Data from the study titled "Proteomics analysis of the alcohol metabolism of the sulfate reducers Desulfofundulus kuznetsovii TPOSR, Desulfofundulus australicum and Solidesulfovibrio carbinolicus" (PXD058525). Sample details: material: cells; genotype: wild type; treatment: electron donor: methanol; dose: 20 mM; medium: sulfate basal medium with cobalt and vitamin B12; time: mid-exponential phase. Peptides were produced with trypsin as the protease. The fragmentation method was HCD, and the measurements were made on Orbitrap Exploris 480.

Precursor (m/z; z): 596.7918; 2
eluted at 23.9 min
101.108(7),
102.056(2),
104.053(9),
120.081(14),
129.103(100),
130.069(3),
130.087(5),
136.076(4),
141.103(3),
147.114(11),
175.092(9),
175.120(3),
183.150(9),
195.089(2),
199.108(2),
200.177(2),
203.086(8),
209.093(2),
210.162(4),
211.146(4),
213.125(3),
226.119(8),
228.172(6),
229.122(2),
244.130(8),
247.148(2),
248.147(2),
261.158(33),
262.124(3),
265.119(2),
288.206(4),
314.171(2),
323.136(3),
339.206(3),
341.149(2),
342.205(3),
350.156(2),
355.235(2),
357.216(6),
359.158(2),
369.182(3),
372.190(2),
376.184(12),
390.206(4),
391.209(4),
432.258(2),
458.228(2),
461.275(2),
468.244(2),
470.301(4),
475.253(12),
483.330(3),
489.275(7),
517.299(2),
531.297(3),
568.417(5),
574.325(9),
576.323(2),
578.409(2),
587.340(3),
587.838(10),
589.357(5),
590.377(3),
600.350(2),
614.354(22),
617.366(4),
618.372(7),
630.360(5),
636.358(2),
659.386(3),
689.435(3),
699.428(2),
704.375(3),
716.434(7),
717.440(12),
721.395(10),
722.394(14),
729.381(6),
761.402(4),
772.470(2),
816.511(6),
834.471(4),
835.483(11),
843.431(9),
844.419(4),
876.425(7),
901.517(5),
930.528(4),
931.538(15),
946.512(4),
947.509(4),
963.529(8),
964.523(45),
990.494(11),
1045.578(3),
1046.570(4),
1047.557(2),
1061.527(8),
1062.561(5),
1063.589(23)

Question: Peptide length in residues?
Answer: 11 amino acid residues.

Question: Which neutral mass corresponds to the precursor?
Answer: The neutral mass is 1191.569 Da, from (m/z − 1.00728) × 2.

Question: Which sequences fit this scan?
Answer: MAFNDPAAEVK
Confidence: very high, 99%
Competing matches: none

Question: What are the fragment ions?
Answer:
- 129.103: y1-H2O
- 614.354: y6
- 120.081: immonium F
- 147.114: y1
- 990.494: y9
- 843.431: y8
- 175.092: a2
- 104.053: immonium M
- 203.086: b2
- 1061.527: y10
- 101.108: immonium K
- 228.172: y2-H2O
- 357.216: y3-H2O
- 729.381: y7
- 130.087: y1-NH3
- 350.156: b3
- 517.299: y5
- 102.056: immonium E

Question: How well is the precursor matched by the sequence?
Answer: Against the calculated m/z of 596.7870, the error is +8.1 ppm.

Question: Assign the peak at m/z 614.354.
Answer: m/z 614.354 = y6; the last 6 residues (PAAEVK), charge 1+.

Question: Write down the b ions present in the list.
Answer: b2 and b3.

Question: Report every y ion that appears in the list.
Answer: y1, y5, y6, y7, y8, y9 and y10.